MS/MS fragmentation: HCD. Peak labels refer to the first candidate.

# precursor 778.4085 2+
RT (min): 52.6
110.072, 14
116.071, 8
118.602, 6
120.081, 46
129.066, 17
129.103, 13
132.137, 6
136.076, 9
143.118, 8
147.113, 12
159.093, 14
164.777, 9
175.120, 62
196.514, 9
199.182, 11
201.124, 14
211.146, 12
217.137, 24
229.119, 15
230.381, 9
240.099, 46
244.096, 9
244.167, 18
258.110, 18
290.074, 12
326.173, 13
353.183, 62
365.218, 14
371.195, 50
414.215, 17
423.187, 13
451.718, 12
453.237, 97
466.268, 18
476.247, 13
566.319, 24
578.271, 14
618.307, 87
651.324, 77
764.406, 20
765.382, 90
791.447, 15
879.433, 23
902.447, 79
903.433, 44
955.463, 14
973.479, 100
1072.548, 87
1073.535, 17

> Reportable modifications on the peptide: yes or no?
None to report.

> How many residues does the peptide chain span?
13 residues.

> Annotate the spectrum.
175.120 → y1
618.307 → y5
765.382 → y6
902.447 → y7
451.718 → y7^2
973.479 → y8
1072.548 → y9
258.110 → b2
371.195 → b3
791.447 → b7
955.463 → y8-H2O
240.099 → b2-H2O
353.183 → b3-H2O
466.268 → b4-H2O
566.319 → b5-NH3
110.072 → immonium H
120.081 → immonium F

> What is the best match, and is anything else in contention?
EQLIVAHFPMQSR
Posterior probability: 99%

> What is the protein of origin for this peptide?
DNA-dependent protein kinase catalytic subunit (PRKDC, P78527), residues 1715 to 1727.

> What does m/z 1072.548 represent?
m/z 1072.548 is labelled y9, which refers to the last 9 residues (VAHFPMQSR), charge 1+.